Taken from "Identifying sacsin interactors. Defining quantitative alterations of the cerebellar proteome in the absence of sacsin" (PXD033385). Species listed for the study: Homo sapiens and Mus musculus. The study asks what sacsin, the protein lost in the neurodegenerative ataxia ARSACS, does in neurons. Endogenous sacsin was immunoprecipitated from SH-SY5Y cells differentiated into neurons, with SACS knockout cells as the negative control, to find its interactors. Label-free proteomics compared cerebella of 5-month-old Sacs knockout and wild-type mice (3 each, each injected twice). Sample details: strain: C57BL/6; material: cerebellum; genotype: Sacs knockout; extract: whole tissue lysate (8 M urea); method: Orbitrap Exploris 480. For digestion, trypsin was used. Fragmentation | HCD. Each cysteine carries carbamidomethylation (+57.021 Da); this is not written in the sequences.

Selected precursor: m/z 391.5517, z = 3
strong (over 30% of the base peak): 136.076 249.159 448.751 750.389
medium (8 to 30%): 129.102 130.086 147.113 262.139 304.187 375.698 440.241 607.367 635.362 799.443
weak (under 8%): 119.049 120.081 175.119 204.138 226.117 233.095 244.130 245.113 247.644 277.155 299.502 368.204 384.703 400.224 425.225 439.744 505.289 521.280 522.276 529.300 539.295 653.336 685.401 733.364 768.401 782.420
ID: YIPNRGPLDK [0.99]
Modified residues: none
Intensity explained: 80%
Bonds covered: 7 of 9
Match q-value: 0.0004
Fragment assignments: y1-H2O 129.102; y1-NH3 130.086; imm. Y 136.076; y1 147.113; y2-H2O 244.130; y2-NH3 245.113; a2 249.159; y2 262.139; b2 277.155; y8^3 299.502; int PNR 368.204; y7^2 400.224; int PNRG 425.225; y8-H2O^2 439.744; y8-NH3^2 440.241; y8^2 448.751; y9^2 505.289; int PNRGP 522.276; y5 529.300; int PNRGPL 635.362; y6 685.401; y7-NH3 782.420; y7 799.443